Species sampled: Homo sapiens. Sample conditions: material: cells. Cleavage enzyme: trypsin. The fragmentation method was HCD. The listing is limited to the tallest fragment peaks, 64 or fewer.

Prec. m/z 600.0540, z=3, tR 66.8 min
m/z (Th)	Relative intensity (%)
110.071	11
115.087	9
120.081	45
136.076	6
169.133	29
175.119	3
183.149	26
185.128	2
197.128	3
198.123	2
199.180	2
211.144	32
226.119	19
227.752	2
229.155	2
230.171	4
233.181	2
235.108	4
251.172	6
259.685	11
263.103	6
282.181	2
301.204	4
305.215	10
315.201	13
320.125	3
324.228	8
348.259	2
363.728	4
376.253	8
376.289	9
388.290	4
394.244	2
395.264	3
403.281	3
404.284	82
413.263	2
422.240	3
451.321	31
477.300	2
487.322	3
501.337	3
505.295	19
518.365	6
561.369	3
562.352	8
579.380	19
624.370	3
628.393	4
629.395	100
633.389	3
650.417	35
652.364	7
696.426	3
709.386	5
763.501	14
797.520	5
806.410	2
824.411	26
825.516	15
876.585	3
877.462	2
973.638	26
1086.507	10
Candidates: {"[+304.2071]-VPQPVPLIAQK[+304.2071]": "near certain, 99%"}
PTMs: a TMTpro tag on the N-terminus and a TMTpro tag on K11
Molecular formula: C72[13C]14H146N16[15N]4O20
Theoretical neutral mass: 1797.1373 Da
Intensity explained: 67%
Backbone bonds with an ion: 9 of 10
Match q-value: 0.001
Protein match: Probable helicase senataxin (SETX, Q7Z333)
Taxon: Homo sapiens
Fragment matches:
b3	629.395
b1	404.284
y3	650.417
int(PL)	211.144
y1	451.321
int(PV-28)	169.133
int(PL-28)	183.149
y6	973.638
int(PQ)	226.119
y2	579.380
b5	825.516
y4	763.501
cleaved tag	305.215
a1	376.289
int(PLI)	324.228
y2-17	562.352
a5	797.520
y5	876.585
int(PV)	197.128
int(PQPV)	422.240
y2-18	561.369
int(PLIA)	395.264
y3-17	633.389
y6^2	487.322
b2	501.337
int(IA)	185.128
int(PQ-28)	198.123